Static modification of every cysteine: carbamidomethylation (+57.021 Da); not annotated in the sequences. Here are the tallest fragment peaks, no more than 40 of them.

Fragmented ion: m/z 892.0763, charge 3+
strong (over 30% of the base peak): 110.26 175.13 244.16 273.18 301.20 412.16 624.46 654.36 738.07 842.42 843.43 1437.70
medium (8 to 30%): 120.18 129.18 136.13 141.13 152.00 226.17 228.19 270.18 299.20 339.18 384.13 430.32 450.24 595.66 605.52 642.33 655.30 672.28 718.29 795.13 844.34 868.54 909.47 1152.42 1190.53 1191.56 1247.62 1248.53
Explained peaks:
* 175.13 = y1 +R
* 450.24 = y4 +GAF
* 842.42 = y8
* 1190.53 = y11 +PNH
* 595.66 = y11++
* 1247.62 = y12 +G
* 624.46 = y12++
* 738.07 = y14++ +NL
* 141.13 = b2-H2O
* 270.18 = b3-H2O
* 384.13 = b4-H2O
* 110.26 = H immonium
* 120.18 = F immonium
* 843.43 = y8 iso1
* 1191.56 = y11 iso1
* 1248.53 = y12 iso1
Top hit: GTENEDFM(ox)FLNLGPNHPSAHGAFR (prob. 0.90)
PTMs: oxidation on M8
Chemical formula: C117H168N34O37S
Error: +1.5 ppm
Bonds covered: 6 of 23
Protein: NADH-quinone oxidoreductase subunit C/D (nuoC, Q8XCW9)
Taxon: Escherichia coli
Precursor neutral mass: 2673.207 Da
Order taken from the database: G1-L10, N11-L12, P14-H16, P17-H20, G21-F23

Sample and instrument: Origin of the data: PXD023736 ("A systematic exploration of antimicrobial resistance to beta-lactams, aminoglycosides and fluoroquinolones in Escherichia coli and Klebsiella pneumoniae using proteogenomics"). The analysed material came from Escherichia coli. Sample details: material: cell pellet; medium: Mueller-Hinton II broth; time: overnight culture. Peptides were produced with trypsin as the protease. The peptide ions were fragmented by HCD; the mass spectrometer was Orbitrap Fusion Lumos. Fragment m/z values are accurate only to about 0.5.